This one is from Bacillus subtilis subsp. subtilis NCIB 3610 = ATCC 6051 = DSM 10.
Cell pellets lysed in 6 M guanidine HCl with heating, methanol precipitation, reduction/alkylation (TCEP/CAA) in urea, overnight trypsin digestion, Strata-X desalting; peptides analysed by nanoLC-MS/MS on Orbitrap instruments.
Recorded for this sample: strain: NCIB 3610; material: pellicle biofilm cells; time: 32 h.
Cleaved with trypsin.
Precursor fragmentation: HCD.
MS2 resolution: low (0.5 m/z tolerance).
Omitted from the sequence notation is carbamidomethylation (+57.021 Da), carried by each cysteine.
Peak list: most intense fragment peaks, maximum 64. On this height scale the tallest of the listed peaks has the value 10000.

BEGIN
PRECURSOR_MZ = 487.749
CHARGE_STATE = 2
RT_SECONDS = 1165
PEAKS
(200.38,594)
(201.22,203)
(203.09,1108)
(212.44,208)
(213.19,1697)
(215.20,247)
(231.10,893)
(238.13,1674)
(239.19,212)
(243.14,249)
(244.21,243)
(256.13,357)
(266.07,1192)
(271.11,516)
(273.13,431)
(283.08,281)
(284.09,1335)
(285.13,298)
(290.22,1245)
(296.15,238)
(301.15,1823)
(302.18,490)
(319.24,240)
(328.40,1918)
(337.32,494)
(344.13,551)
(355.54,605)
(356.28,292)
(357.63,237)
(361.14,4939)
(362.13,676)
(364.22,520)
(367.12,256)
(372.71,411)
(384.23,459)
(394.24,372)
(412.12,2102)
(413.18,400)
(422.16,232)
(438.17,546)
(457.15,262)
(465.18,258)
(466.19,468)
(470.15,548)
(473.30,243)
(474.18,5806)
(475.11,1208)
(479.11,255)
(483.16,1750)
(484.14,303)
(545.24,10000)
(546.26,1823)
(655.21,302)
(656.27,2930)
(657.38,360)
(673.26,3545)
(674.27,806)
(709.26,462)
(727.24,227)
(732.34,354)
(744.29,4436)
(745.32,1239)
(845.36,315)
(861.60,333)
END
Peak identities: {"290.22": "y(2) +DR", "361.14": "y(3) +A", "474.18": "y(4) +L", "238.13": "y(4)++", "545.24": "y(5) +A", "673.26": "y(6) +Q", "744.29": "y(7) +A", "845.36": "y(8) +T", "231.10": "b(2) +ET", "344.13": "y(3)-NH3", "457.15": "y(4)-NH3", "655.21": "y(6)-H2O", "656.27": "y(6)-NH3", "284.09": "b(3)-H2O", "412.12": "b(4)-H2O", "483.16": "b(5)-H2O", "203.09": "a(2)", "362.13": "y(3) isotope", "475.11": "y(4) isotope", "546.26": "y(5) isotope", "674.27": "y(6) isotope", "745.32": "y(7) isotope"}
Top hit: ETAQALADR
Certainty: firm, 99%
Lower-ranked matches: none
Mods: none | Formula: C39H67N13O16 | Theoretical neutral mass: 973.4829 Da | Observed mass: 973.483 Da